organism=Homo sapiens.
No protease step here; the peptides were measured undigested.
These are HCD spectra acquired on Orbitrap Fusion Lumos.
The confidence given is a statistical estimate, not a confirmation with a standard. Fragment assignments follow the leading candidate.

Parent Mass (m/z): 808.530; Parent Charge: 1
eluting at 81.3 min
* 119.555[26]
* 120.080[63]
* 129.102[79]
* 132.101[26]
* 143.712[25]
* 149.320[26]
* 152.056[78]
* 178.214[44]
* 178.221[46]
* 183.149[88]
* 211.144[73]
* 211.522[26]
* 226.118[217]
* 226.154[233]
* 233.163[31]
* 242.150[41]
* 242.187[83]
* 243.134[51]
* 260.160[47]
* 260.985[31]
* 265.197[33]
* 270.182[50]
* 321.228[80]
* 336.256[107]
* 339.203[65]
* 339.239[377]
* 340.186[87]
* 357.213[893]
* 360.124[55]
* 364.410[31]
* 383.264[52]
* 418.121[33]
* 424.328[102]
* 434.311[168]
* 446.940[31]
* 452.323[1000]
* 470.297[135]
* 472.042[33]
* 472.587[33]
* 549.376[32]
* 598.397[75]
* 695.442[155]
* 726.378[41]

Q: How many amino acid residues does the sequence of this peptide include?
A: Its length is 7 residues.

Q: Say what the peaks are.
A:
132.10,y(1)
260.16,y(2)
357.21,y(3)
470.30,y(4)
598.40,y(5)
695.44,y(6)
211.14,b(2)
339.24,b(3)
452.32,b(4)
549.38,b(5)
242.15,y(2)-H2O
339.20,y(3)-H2O
434.31,b(4)-H2O
183.15,a(2)
424.33,a(4)
226.12,internal-PQ
226.15,internal-PK
242.19,internal-KL

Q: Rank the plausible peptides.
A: IPKLPQL [0.85]; anything else [0.15]

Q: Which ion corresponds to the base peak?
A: m/z 452.323 is labelled b(4), which refers to the first 4 residues (IPKL), charge 1+.

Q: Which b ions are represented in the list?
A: b2, b3, b4 and b5.

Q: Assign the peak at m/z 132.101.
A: The peak at m/z 132.101 is assigned to y(1), which represents the last residue (L), charge 1+.